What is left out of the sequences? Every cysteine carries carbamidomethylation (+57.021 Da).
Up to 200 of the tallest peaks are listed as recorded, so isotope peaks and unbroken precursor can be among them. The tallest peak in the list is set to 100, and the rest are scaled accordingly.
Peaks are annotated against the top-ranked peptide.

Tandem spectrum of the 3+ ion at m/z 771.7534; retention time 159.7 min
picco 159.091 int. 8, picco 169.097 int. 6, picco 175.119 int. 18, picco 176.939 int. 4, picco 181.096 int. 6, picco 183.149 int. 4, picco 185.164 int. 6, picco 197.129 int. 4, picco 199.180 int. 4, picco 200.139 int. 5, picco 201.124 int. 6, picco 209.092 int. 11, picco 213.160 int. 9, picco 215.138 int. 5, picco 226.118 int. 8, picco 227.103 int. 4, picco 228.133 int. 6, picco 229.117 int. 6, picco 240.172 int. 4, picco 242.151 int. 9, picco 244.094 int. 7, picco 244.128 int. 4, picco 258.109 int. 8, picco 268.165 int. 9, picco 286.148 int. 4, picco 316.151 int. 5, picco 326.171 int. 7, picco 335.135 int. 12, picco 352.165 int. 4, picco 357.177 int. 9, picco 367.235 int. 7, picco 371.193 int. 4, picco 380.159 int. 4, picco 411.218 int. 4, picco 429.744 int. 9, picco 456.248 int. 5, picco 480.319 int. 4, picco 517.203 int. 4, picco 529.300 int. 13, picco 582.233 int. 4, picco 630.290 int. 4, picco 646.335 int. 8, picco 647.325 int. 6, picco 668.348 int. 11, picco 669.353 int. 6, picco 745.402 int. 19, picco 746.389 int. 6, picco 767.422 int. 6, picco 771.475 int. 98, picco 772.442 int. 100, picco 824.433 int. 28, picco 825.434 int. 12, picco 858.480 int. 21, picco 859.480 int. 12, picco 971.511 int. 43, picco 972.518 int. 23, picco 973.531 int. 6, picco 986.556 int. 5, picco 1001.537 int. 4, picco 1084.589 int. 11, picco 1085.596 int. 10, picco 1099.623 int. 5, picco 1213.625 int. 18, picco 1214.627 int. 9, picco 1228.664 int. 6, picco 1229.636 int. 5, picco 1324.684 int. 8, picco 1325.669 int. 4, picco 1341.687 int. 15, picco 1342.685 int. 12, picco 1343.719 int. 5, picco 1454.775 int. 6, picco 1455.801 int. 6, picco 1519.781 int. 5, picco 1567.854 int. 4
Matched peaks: 175.119 is y_1, 181.096 is a_2, 185.164 is int. IV-CO, 209.092 is b_2, 213.160 is int. IV, 242.151 is int. IQ, 244.094 is int. NE, 258.109 is int. QE, 268.165 is int. PGI, 326.171 is y_5-NH3++, 352.165 is a_4, 367.235 is int. PGIV, 371.193 is int. IQE, 380.159 is b_4, 480.319 is int. PGIVL, 517.203 is b_6-NH3, 630.290 is b_7-NH3, 647.325 is b_7, 668.348 is y_5, 669.353 is y_5 M+1, 746.389 is b_8, 767.422 is y_6, 824.433 is y_7, 825.434 is y_7 M+1, 971.511 is y_8, 972.518 is y_8 M+1, 1084.589 is y_9, 1085.596 is y_9 M+1, 1213.625 is y_10, 1214.627 is y_10 M+1, 1229.636 is b_12, 1324.684 is y_11-NH3, 1341.687 is y_11, 1342.685 is y_11 M+1, 1454.775 is y_12, 1567.854 is y_13
Proposed peptide: [Gln->pyro-Glu]-QPGNPGIVLIQEIFGVNEHIR (confidence 99%)
Intensity explained: 45%
Backbone bonds with an ion: 13 of 20
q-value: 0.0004
Protein match: Carboxymethylenebutenolidase (Dienelactone) hydrolase (DLH) (Rmet_3645, Q1LH59)
Protein positions: 29-49
Stretches of unproven order: Q1-P2, G3-N4, P5-I7, N17-I20

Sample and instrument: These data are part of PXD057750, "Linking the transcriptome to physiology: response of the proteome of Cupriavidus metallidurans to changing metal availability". Species: Cupriavidus metallidurans CH34. Experimental condition: medium: Tris-buffered mineral salt medium with sodium gluconate. Cleavage enzyme: trypsin. Spectra from Orbitrap Exploris 480, fragmentation method HCD.